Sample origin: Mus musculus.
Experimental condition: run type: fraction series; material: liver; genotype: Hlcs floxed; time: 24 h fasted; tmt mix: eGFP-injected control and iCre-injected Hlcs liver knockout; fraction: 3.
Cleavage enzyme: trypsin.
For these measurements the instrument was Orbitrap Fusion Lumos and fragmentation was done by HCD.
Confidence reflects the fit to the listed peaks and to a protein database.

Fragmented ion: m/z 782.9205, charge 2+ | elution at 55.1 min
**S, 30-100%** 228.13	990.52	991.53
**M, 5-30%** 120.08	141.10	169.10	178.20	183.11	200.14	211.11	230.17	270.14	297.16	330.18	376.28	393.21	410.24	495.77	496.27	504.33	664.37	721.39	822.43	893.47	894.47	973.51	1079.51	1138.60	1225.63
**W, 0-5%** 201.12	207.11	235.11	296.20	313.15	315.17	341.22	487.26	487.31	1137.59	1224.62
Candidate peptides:
1) LNISFPATGC(+57.02)QK(+229.16): 0.99
Elemental formula: C66[13C]4H114N17[15N]O20S; Matched intensity: 69%; Cleavages seen: 10 of 11; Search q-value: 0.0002; Species: Mus musculus; Precursor neutral mass: 1563.826 Da; Order not shown by the fragments: L1-N2
Fragment assignments: y7 990.52; b2 228.13; y4 721.39; y5 822.43; intact tag 230.17; y1 376.28; y2 504.33; y6 13C 894.47; y6 893.47; int(NIS-H2O) 297.16; a2 200.14; immonium F 120.08; b2-NH3 211.11; y3 664.37; int(IS-H2O) 183.11; int(PA) 169.10; b4-H2O 410.24; y7²⁺ 13C 496.27; int(PAT) 270.14; y7²⁺ 495.77; int(PA-CO) 141.10; y8 1137.59; b3 341.22; int(SF-CO) 207.11; int(SF) 235.11; y9 1224.62; int(NIS) 315.17; y2-NH3 487.31; int(IS) 201.12